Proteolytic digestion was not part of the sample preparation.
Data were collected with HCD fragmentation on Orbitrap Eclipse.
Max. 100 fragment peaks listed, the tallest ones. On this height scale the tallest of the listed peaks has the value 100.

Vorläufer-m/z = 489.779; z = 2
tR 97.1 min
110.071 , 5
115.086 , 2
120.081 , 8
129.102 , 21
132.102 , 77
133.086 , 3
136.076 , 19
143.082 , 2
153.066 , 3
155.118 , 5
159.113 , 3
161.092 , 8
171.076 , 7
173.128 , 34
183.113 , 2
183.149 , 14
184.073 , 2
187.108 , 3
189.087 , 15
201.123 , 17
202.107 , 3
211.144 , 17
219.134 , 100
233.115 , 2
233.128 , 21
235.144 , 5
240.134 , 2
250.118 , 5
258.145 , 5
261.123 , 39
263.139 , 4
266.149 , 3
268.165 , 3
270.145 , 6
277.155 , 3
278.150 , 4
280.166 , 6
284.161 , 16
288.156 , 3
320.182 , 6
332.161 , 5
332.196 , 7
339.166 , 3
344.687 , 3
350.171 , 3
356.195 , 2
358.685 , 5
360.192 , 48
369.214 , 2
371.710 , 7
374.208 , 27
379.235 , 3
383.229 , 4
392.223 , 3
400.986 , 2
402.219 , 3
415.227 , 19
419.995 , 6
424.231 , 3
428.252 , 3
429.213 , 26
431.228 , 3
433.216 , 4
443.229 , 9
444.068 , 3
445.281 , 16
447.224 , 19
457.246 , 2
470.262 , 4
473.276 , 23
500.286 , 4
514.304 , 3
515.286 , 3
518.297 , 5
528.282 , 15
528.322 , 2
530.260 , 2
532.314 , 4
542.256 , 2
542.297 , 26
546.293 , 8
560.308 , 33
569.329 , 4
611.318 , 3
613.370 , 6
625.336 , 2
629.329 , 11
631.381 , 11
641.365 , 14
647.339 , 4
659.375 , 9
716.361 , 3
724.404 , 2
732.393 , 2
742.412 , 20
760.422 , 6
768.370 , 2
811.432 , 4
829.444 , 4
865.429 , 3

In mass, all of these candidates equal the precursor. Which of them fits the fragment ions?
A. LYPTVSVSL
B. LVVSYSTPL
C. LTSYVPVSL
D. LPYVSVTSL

Option D. The counts of b and y ions that match are 5 for A, 1 for B, 3 for C and 9 for D.

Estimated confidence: 99%
Explained peaks: 132.102 y1; 136.076 Y immonium; 159.113 int(VS-CO); 161.092 int(TS-CO); 171.076 int(TS-H2O); 183.149 a2; 187.108 int(VS); 189.087 int(TS); 201.123 y2-H2O; 211.144 b2; 219.134 y2; 233.128 int(PY-CO); 235.144 int(YV-CO); 261.123 int(PY); 263.139 int(YV); 270.145 int(SVT-H2O); 288.156 int(SVT); 320.182 y3; 332.161 int(YVS-H2O); 350.171 int(YVS); 356.195 b3-H2O; 360.192 int(PYV); 374.208 b3; 445.281 a4; 447.224 int(PYVS); 473.276 b4; 532.314 a5; 542.297 b5-H2O; 546.293 int(PYVSV); 560.308 b5; 631.381 a6; 641.365 b6-H2O; 647.339 int(PYVSVT); 659.375 b6; 742.412 b7-H2O; 760.422 b7; 829.444 b8-H2O